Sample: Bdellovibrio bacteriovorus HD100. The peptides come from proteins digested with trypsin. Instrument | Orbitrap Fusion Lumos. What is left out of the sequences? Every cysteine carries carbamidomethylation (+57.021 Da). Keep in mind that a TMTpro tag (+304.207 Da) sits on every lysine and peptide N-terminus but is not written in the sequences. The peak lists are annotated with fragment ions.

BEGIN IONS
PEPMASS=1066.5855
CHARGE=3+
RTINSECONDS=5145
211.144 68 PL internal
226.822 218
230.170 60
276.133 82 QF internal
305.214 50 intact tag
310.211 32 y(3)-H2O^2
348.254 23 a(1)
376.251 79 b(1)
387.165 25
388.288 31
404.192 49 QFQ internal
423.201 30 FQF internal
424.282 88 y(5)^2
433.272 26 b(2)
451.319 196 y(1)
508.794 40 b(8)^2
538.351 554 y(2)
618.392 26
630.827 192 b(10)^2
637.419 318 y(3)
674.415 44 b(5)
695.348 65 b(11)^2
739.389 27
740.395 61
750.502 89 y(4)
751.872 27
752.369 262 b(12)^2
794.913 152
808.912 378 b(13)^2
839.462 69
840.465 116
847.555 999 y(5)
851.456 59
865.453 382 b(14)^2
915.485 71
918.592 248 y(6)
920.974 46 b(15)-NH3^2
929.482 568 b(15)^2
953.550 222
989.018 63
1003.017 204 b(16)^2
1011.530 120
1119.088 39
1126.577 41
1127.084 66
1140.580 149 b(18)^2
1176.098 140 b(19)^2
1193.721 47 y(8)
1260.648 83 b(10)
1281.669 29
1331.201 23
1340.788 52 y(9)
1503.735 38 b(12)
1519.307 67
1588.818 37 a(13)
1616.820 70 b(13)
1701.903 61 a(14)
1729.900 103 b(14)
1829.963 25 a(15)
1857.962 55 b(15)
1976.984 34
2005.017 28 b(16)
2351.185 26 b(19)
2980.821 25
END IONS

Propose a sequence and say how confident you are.
AGAGIARDEDENLIQFQFAPLVSK
Certainty: firm
Runners-up: none

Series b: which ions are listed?
b1, b2, b5, b8, b10, b11, b12, b13, b14, b15, b16, b18 and b19.

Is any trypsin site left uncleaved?
1 missed, following R7.

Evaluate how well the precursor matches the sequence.
The deviation from the calculated m/z of 1066.5865 is -1.0 ppm.